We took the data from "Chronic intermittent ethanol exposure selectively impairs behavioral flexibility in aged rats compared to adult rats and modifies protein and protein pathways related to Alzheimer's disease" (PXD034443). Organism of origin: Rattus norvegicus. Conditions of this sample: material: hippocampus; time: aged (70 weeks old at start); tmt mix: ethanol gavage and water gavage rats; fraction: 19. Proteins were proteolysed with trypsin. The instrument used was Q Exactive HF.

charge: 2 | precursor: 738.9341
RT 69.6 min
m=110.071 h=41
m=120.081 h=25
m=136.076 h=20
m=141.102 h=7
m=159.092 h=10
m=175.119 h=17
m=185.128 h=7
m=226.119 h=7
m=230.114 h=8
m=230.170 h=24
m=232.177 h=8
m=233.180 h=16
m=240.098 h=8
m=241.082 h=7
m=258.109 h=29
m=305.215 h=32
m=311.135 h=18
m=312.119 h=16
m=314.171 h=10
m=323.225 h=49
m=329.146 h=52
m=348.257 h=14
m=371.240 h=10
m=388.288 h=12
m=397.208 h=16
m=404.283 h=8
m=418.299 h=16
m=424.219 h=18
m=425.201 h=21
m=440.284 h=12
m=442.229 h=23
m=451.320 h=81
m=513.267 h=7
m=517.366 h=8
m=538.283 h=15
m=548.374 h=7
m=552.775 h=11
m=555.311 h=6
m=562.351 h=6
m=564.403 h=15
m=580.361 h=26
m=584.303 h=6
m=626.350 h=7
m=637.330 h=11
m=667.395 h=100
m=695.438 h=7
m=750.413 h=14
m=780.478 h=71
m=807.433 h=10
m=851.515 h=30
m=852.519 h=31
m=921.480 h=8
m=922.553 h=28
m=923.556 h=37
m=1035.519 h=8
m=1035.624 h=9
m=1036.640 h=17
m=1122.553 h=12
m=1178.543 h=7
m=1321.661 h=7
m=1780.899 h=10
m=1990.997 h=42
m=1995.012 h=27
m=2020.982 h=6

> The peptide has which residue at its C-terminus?
Lysine [K].

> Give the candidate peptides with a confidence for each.
QEALLAAISEK(+304.21) [0.99]

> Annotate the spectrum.
451.320: y1 +K(+304.21)
580.361: y2 +E
667.395: y3 +S
780.478: y4 +I
851.515: y5 +A
922.553: y6 +A
258.109: b2 +QE
329.146: b3 +A
442.229: b4 +L
555.311: b5 +L
626.350: b6 +A
562.351: y2-H2O
240.098: b2-H2O
241.082: b2-NH3
311.135: b3-H2O
312.119: b3-NH3
424.219: b4-H2O
425.201: b4-NH3
538.283: b5-NH3
230.114: a2
185.128: int. AL
314.171: int. EAL
305.215: whole tag
852.519: y5 isotope

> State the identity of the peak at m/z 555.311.
The peak at m/z 555.311 is assigned to b5, which represents the first 5 residues (QEALL), charge 1+.

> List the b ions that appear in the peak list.
b2, b3, b4, b5 and b6.

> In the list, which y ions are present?
y1, y2, y3, y4, y5 and y6.

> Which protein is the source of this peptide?
ERC protein 2 (Erc2, Q8K3M6), residues 856 to 866; number of other genes with the same peptide: 1.